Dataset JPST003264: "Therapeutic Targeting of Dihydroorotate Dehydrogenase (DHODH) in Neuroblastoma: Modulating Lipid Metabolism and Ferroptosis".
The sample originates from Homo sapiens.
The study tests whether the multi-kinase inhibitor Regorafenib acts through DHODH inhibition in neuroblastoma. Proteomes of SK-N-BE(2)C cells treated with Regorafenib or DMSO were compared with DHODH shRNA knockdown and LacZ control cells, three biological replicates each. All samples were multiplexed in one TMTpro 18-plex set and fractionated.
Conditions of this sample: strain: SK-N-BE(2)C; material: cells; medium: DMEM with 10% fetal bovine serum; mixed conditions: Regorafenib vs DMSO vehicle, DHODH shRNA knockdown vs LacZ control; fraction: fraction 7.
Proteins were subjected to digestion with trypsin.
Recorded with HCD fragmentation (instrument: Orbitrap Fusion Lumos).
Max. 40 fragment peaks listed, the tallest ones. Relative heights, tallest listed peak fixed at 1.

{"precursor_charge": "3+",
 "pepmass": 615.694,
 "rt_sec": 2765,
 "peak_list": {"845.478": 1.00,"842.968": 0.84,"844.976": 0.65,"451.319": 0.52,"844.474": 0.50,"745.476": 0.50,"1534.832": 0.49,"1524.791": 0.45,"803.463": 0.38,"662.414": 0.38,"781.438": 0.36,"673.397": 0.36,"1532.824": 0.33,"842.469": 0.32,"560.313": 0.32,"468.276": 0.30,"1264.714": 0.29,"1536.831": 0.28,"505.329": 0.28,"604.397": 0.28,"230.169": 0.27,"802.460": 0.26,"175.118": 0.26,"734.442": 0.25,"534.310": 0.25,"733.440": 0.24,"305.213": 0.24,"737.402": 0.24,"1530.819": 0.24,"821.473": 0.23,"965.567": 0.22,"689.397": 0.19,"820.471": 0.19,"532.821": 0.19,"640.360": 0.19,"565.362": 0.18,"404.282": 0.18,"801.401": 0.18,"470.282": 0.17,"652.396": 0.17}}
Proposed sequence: [TMTpro]-YLAEVATGEK[TMTpro]R
Probability: 0.90
Other candidates: -
PTMs: a TMTpro tag on the N-terminus and a TMTpro tag on K10
Molecular formula: C70[13C]14H139N17[15N]4O24
Calculated monoisotopic mass: 1844.0653 Da
Matched intensity: 17%
Protein: 14-3-3 protein gamma (YWHAG, P61981)
Protein positions: 133-143
Organism: Homo sapiens
Observed mass: 1844.060 Da
Order not fixed by the main ion series: A6-K10
Assigned peaks:
781.438: b4
468.276: b1
1264.714: y9
175.118: y1
305.213: whole tag
965.567: y6
689.397: y10++
532.821: y7++
652.396: b3